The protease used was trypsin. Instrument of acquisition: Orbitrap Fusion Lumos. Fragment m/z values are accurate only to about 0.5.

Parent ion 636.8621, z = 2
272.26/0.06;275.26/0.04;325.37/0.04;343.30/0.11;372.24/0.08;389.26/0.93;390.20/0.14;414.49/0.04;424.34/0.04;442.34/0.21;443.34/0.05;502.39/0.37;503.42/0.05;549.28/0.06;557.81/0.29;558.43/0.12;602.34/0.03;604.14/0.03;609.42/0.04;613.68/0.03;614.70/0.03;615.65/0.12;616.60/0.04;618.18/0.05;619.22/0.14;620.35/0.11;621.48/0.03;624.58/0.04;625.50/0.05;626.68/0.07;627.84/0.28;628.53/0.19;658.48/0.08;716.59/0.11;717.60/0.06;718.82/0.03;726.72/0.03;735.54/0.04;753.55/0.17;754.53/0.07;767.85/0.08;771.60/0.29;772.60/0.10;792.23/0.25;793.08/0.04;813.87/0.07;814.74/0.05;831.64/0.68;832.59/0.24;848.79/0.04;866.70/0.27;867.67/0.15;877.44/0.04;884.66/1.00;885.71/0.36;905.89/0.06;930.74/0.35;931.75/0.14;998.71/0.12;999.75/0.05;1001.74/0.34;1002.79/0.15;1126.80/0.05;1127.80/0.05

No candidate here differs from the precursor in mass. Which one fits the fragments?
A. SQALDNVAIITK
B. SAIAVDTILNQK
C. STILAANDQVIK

(B)
b and y ions matched to peaks: 1 for A, 17 for B and 4 for C.

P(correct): 0.99
Annotation:
b3	272.26
y2	275.26
b4-H2O	325.37
b4	343.30
y3-NH3	372.24
y3	389.26
y3 isotope	390.20
a5	414.49
b5-H2O	424.34
b5	442.34
b5 isotope	443.34
y4	502.39
y4 isotope	503.42
y5	615.65
y5 isotope	616.60
p-H2O++	627.84
b7	658.48
y6	716.59
y6 isotope	717.60
b8-H2O	753.55
b8-H2O isotope	754.53
b8	771.60
b8 isotope	772.60
y7	831.64
y7 isotope	832.59
b9-H2O	866.70
b9-H2O isotope	867.67
b9	884.66
b9 isotope	885.71
y8	930.74
y8 isotope	931.75
b10	998.71
b10 isotope	999.75
y9	1001.74
y9 isotope	1002.79
b11	1126.80
b11 isotope	1127.80